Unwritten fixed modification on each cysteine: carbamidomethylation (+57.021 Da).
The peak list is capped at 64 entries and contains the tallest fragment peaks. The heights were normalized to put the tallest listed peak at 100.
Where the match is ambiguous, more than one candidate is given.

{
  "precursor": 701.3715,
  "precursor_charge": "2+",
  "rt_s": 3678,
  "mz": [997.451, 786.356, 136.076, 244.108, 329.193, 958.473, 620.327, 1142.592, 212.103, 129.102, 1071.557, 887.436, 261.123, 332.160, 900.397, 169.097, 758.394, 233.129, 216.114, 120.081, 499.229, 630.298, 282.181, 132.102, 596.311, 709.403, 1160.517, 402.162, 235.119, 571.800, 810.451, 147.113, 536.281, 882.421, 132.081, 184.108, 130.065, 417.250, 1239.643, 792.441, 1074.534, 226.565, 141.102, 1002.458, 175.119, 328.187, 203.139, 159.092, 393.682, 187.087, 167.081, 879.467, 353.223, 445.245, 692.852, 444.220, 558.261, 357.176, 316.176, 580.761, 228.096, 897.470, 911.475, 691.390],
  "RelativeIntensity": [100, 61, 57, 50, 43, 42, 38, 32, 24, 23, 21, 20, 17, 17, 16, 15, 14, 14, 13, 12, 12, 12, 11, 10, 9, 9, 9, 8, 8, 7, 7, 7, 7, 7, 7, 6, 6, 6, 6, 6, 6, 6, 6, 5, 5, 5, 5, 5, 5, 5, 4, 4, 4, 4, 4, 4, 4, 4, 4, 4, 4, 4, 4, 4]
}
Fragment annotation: 132.10 y1, 203.14 y2, 235.12 b2, 709.40 b6, 810.45 b7, 1142.59 b11, 571.80 b11++, 316.18 b3-H2O, 691.39 b6-H2O, 792.44 b7-H2O, 879.47 b8-H2O, 692.85 parent-NH3++, 136.08 immonium Y
Top candidate: HPVYVLTSSGTGAL (good)
PTMs: none; Chemical formula: C63H100N16O20; Intensity explained: 18%; Backbone bonds with an ion: 6 of 13; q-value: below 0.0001; Protein match: Serine-pyruvate aminotransferase/archaeal aspartate aminotransferase (Ferpe_0342, H9UAE0); Residues: 54-67; Taxon: Fervidobacterium pennivorans; Residues the ladder does not order: H1-P2, V3-L6, S8-T11

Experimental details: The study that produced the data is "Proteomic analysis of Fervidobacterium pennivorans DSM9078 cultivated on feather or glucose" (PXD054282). Sampled organism(s): Fervidobacterium pennivorans DSM 9078. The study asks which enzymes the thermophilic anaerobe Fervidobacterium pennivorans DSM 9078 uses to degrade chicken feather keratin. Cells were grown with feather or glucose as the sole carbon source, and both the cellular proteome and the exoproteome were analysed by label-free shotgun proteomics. Sample details: strain: DSM 9078; genome: CP003260. Proteins were cut into peptides with trypsin. Data acquired on Orbitrap Exploris 480.